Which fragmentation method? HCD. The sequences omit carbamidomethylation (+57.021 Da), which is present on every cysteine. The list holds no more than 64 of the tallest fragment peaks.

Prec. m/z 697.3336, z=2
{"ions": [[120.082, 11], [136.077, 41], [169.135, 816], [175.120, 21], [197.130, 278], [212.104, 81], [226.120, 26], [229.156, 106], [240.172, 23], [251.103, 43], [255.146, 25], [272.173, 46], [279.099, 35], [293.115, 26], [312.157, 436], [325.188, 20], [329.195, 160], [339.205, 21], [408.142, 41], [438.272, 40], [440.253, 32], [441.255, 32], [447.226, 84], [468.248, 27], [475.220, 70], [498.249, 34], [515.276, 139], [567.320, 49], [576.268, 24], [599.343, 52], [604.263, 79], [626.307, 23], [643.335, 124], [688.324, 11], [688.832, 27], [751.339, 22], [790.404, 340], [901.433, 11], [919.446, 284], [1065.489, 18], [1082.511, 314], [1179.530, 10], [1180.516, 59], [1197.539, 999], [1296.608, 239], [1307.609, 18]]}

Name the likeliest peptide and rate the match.
PVDYEFQWGPR
Probability correct: 0.99
Could also be: none

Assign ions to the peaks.
120.082,imm(F)
136.077,imm(Y)
169.135,a2
175.120,y1
197.130,b2
251.103,DY-CO internal
255.146,y2-NH3
272.173,y2
279.099,DY internal
293.115,YE internal
312.157,b3
329.195,y3
408.142,DYE internal
447.226,a4
475.220,b4
498.249,y4-NH3
515.276,y4
576.268,a5
604.263,b5
626.307,y5-NH3
643.335,y5
688.324,p-H2O++
751.339,b6
790.404,y6
901.433,y7-H2O
919.446,y7
1082.511,y8
1179.530,y9-H2O
1180.516,y9-NH3
1197.539,y9
1296.608,y10

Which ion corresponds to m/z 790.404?
It is y6 at m/z 790.404: the last 6 residues (FQWGPR), charge 1+.

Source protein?
Non-structural maintenance of chromosomes element 3 homolog (NSMCE3, Q96MG7), residues 243 to 253.

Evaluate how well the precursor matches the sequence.
Taking 697.3304 as the calculated m/z, the error equals +4.6 ppm.